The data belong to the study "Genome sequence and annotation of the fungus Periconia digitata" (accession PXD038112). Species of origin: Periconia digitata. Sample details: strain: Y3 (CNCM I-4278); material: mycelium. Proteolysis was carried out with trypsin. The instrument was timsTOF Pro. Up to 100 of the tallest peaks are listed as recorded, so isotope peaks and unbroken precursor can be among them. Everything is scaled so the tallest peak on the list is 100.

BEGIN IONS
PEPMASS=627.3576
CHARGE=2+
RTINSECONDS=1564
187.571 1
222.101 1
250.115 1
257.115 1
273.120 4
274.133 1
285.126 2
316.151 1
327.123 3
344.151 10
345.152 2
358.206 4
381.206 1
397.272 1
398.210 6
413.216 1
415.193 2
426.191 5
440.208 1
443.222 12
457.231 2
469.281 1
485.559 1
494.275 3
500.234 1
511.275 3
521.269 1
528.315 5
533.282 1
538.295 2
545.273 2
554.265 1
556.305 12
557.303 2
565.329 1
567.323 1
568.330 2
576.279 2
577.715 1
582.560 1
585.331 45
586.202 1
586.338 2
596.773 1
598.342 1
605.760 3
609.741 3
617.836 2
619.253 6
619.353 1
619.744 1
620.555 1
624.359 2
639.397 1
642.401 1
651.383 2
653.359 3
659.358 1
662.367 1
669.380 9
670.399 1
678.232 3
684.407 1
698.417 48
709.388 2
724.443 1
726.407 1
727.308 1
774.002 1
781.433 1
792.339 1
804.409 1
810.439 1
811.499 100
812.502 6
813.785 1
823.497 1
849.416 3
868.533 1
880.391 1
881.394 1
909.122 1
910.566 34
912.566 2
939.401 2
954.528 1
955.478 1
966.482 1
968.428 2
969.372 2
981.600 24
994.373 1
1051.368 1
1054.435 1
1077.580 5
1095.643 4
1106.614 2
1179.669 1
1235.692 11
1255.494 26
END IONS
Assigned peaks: 358.206 y4, 528.315 y6, 585.331 y7, 698.417 y8, 811.499 y9, 910.566 y10, 981.600 y11, 1095.643 y12, 273.120 b3, 344.151 b4, 443.222 b5, 556.305 b6, 726.407 b8, 426.191 b5-NH3, 538.295 b6-H2O, 651.383 b7-H2O, 709.388 b8-NH3, 345.152 b4 isotope, 557.303 b6 isotope, 586.338 y7 isotope, 812.502 y9 isotope
Candidates, best first: {"SANAVILGAVGGPK": "99%"}
Monoisotopic mass: 1252.7139 Da
Error: -10.6 ppm
Source protein: 3-isopropylmalate dehydrogenase (PDIGIT_LOCUS9710, A0A9W4XT36)
Species: Periconia digitata
Order taken from the database: S1-A2, A9-V10, G11-K14